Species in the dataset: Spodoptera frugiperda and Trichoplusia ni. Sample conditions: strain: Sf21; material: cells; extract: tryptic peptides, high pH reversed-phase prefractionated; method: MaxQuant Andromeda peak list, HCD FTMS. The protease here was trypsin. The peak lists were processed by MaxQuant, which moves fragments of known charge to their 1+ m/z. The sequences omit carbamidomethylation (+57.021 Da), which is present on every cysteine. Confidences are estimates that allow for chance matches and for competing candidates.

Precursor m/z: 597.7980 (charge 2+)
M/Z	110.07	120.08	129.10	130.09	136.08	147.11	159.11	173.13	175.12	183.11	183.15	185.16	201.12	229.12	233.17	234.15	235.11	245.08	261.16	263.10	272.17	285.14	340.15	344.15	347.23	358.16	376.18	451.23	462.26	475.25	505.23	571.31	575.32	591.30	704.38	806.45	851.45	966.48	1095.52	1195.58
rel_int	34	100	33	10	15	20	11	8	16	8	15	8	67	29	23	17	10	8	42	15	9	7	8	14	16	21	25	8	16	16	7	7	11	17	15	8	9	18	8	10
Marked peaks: imm. F = 120.08, y1-18 = 129.10, y1-17 = 130.09, y1 = 147.11, a2 = 201.12, b2 = 229.12, FL-28 internal = 233.17, y2 = 234.15, DF-28 internal = 235.11, ED internal = 245.08, FL internal = 261.16, DF internal = 263.10, LED-18 internal = 340.15, b3 = 344.15, y3 = 347.23, LED internal = 358.16, DFL internal = 376.18, y4 = 462.26, EDFL internal = 505.23, y5 = 591.30, y6 = 704.38, y7 = 851.45, y8 = 966.48, y9 = 1095.52
ID: VEDFLEDLSK
P(correct): 99%
PTMs: none
Molecular formula: C53H83N11O20
Backbone bonds with an ion: 9 of 9
Order taken from the database: none